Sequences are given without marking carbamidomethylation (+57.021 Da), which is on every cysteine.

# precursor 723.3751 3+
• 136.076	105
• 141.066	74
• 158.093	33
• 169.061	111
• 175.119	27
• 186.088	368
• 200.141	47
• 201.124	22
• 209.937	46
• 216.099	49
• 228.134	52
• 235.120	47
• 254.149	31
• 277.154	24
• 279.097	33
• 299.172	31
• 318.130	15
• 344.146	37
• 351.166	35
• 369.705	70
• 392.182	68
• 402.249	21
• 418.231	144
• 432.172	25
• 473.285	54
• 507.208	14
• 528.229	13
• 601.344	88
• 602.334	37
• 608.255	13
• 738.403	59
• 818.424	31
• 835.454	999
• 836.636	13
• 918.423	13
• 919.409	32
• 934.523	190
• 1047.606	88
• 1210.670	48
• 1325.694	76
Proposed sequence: ANLNTTDIDYLVPHQANIR
Confidence in the match: 99%
Could also be: none
Modified residues: none
Chemical formula: C94H150N28O31
Error: +0.6 ppm
Matched intensity: 90%
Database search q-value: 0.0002
Protein match: Beta-ketoacyl-[acyl-carrier-protein] synthase III (fabH, Q18B40)
Precursor neutral mass: 2167.103 Da
Order not shown by the fragments: A1-N2, N4-I8, N17-I18
Peak assignments: y1 = 175.119 | y3 = 402.249 | y4 = 473.285 | y5 = 601.344 | y6 = 738.403 | y6++ = 369.705 | y7 = 835.454 | y7++ = 418.231 | y8 = 934.523 | y9 = 1047.606 | y10 = 1210.670 | y11 = 1325.694 | b2 = 186.088 | b3 = 299.172 | y7-NH3 = 818.424 | b2-NH3 = 169.061 | a2 = 158.093 | internal NL-CO = 200.141 | internal NT = 216.099 | internal NL = 228.134 | internal PH = 235.120 | internal YL = 277.154 | internal DY = 279.097 | internal TTD = 318.130 | internal DID = 344.146 | internal IDY = 392.182 | internal NTTD = 432.172 | internal DIDY = 507.208 | Y immonium = 136.076

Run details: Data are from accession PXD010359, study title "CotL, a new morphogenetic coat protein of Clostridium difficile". Sample from Clostridioides difficile 630. The sample: strain: 630; material: spores; extract: total spore proteins, urea 8 M. The protease used was trypsin. Instrument: Q Exactive HF (fragmentation by HCD).